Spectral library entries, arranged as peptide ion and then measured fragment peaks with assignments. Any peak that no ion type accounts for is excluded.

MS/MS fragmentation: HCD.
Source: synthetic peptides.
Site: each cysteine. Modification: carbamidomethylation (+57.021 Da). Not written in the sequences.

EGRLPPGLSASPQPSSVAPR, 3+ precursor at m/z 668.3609
#1 159.077   35 = a2
#2 175.119   22 = y1
#3 185.092   27 = SP internal
#4 198.124   64 = PQ-CO internal
#5 226.119   299 = PQ internal
#6 228.098   26 = SAS-H2O internal
#7 246.107   29 = SAS internal
#8 255.146   20 = y2-NH3
#9 272.171   39 = y2
#10 313.151   22 = SPQ internal
#11 343.211   45 = y3
#12 354.196   26 = b7 2+
#13 357.201   106 = y7 2+
#14 410.738   96 = b8 2+
#15 412.227   33 = y8-H2O 2+
#16 442.279   19 = y4
#17 445.248   196 = b9-H2O 2+
#18 454.254   116 = b9 2+
#19 456.257   70 = b4
#20 461.243   46 = y9-NH3 2+
#21 469.757   147 = y9 2+
#22 480.768   94 = b10-H2O 2+
#23 489.770   36 = b10 2+
#24 513.273   50 = y10 2+
#25 524.285   45 = b11-H2O 2+
#26 529.310   57 = y5
#27 533.289   59 = b11 2+
#28 553.311   23 = b5
#29 616.343   70 = y6
#30 689.374   33 = b7-H2O
#31 695.384   20 = y7-H2O
#32 707.385   109 = b7
#33 713.395   1000 = y7
#34 792.479   35 = a8
#35 820.470   143 = b8
#36 824.427   41 = y8-NH3
#37 841.454   69 = y8
#38 889.488   74 = b9-H2O
#39 907.497   66 = b9
#40 921.482   24 = y9-NH3
#41 938.506   572 = y9
#42 950.544   65 = a10
#43 978.537   102 = b10
#44 1025.539   99 = y10
#45 1037.575   118 = a11
#46 1047.559   72 = b11-H2O
#47 1065.568   305 = b11
#48 1096.566   24 = y11
#49 1183.598   24 = y12
#50 1290.683   33 = b13
Probability correct: 0.99